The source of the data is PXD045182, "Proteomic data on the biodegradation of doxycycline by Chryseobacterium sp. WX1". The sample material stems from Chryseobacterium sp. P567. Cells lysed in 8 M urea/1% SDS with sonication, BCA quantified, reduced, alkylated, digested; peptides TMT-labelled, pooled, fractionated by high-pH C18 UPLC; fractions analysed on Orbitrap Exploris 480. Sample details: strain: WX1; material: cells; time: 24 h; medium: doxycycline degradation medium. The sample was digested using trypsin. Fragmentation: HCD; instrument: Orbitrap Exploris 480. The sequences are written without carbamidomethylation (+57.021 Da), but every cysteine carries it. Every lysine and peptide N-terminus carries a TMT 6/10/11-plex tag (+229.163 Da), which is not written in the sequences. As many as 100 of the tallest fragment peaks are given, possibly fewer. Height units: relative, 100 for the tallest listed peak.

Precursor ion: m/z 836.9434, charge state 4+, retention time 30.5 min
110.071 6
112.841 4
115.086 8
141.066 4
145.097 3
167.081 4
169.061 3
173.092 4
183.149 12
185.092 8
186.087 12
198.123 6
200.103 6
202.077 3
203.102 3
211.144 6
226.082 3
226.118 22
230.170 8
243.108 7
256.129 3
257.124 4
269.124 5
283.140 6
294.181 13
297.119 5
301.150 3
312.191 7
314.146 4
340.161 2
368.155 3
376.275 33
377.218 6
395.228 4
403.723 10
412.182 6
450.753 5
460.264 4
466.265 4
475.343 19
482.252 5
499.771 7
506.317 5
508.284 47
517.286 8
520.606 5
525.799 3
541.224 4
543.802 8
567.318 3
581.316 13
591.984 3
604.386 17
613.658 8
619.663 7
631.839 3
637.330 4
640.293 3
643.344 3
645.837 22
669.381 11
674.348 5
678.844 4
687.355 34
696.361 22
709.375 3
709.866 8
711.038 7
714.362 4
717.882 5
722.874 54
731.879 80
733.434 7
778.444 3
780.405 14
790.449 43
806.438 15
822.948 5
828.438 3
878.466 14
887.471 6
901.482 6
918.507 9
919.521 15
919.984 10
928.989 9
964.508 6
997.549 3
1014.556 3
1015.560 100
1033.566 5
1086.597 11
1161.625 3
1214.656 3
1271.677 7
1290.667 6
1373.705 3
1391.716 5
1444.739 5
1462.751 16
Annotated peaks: y7 (1015.560), y7++ (508.284), y5 (790.449), y1 (376.275), b8++ (645.837), internal PQ (226.118), y2 (475.343), y3 (604.386), b4 (806.438), b5 (919.521), y3-NH3++ (294.181), b7++ (581.316), internal PI-CO (183.149), internal QG (186.087), y8 (1086.597), b3 (669.381), b4++ (403.723), y6 (918.507), b14-H2O++ (928.989), b6++ (517.286), whole tag (230.170), internal SP (185.092), y8++ (543.802), y4 (733.434), y7-NH3++ (499.771), internal NQ (243.108), internal PIT (312.191), y11 (1271.677), internal PI (211.144), H immonium (110.071), internal PQG (283.140), y6-NH3 (901.482), internal PQ-CO (198.123), internal PQGE (412.182), b15-H2O++ (964.508), b8 (1290.667), internal AQ (200.103), y6-H2O++ (450.753), b6 (1033.566), b2 (506.317), internal AQGG (314.146), internal PQGEE (541.224), internal AQG (257.124), internal SP-H2O (167.081), b5++ (460.264), b8-NH3++ (637.330), y7-H2O (997.549), b7 (1161.625), internal PQGEEV (640.293), y10 (1214.656), a4 (778.444)
Putative peptide: YIYHINQESSPITVAQGGAAPQGEEVK, 0.99
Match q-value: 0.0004; Protein: Cytochrome C (EG352_11855, A0AAD0YVY3); Residues: 263-289; Peptide ends: one end was not made by the enzyme; Order not shown by the fragments: Y1-I2, S9-Q16, G18-A19